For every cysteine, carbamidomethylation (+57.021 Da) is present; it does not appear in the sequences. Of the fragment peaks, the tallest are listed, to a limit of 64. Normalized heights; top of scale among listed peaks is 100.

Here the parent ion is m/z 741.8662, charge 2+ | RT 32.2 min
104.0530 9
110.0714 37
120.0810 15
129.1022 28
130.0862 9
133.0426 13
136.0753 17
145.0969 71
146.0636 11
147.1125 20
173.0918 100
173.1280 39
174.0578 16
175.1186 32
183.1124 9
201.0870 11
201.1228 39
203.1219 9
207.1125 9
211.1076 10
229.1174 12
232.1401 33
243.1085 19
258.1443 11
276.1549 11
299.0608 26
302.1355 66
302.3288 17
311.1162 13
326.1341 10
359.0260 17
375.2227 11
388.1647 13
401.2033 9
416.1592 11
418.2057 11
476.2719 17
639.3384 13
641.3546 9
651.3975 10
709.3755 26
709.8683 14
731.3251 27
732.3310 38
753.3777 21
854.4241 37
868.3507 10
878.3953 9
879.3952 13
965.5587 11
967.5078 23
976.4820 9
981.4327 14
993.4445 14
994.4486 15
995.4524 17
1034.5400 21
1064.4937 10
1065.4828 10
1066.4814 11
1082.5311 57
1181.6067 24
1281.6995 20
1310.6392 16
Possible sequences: {"TAEVDLTNYTVEK": 0.99}
PTMs: none; Theoretical neutral mass: 1481.7250 Da; Precursor mass error: -4.8 ppm; Explained intensity: 52%; Bond coverage: 11 of 12; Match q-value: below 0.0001; Order not fixed by the main ion series: T1-A2
Fragment matches: 173.0918 = b2 | 145.0969 = a2 | 302.1355 = b3 | 1082.5311 = y9 | 201.1228 = internal-TV | 173.1280 = internal-TV-CO | 854.4241 = y7 | 129.1022 = y1-H2O | 1181.6067 = y10 | 967.5078 = y8 | 753.3777 = y6 | 147.1125 = y1 | 476.2719 = y4 | 136.0753 = Imm-Y | 1310.6392 = y11 | 639.3384 = y5 | 229.1174 = internal-EV | 276.1549 = y2 | 375.2227 = y3 | 258.1443 = y2-H2O | 201.0870 = internal-AE | 211.1076 = internal-EV-H2O | 183.1124 = internal-TV-H2O | 130.0862 = y1-NH3 | 401.2033 = b4

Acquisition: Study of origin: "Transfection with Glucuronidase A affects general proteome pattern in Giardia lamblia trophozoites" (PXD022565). The material is from Giardia duodenalis assemblage B. Conditions of this sample: strain: WBC6; material: trophozoites; genotype: wild type (untransfected); medium: modified TYI-S-33. Cleavage enzyme: trypsin. Acquisition: HCD on Q Exactive HF.